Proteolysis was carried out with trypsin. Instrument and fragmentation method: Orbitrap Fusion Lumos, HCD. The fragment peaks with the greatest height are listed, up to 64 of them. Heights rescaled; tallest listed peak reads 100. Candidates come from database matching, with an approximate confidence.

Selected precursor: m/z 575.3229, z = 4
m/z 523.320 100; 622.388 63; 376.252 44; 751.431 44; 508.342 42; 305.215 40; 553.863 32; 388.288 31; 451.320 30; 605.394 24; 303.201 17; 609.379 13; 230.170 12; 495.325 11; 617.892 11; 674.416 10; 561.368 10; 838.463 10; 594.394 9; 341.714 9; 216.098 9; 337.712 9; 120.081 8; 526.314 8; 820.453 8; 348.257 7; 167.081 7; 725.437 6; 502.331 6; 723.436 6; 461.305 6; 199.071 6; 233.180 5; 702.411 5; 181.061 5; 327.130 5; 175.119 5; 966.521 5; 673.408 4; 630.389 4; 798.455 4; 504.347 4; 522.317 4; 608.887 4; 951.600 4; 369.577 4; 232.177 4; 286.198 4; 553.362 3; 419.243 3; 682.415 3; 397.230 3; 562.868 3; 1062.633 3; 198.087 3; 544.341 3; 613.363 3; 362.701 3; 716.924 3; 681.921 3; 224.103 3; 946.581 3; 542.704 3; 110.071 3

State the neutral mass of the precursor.
Neutral mass: 2297.262 Da; formula: (m/z − 1.00728) × 4.

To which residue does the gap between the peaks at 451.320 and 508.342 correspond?
The peaks are 57.022 apart, matching glycine (G) with residue mass 57.021.

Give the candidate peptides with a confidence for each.
(tmtpro)-AFVESQQK(tmtpro)S(ph)PGK(tmtpro)
Estimated confidence: 99%
Runners-up: n/a

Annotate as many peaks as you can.
120.08 (Imm-F), 198.09 (int. SQ-18), 216.10 (int. SQ), 303.20 (y3^2), 305.22 (whole tag), 337.71 (y4-98^2), 348.26 (a1), 376.25 (b1), 451.32 (y1), 495.33 (a2), 508.34 (y2), 523.32 (b2), 553.86 (y5-98^2), 561.37 (int. QK(tmtpro)), 594.39 (a3), 605.39 (y3), 617.89 (y6-98^2), 622.39 (b3), 674.42 (y4-98), 681.92 (y7-98^2), 723.44 (a4), 725.44 (y8-98^2), 751.43 (b4), 798.46 (b9-98^2), 820.45 (b5-18), 838.46 (b5), 966.52 (b6)

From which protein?
Microtubule-actin cross-linking factor 1, isoforms 1/2/3/4/5 (MACF1, Q9UPN3), residues 1359 to 1370.

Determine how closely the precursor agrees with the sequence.
m/z calculated: 575.3223. Resulting error: +1.0 ppm.

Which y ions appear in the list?
y1, y2 and y3.

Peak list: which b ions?
b1, b2, b3, b4, b5 and b6.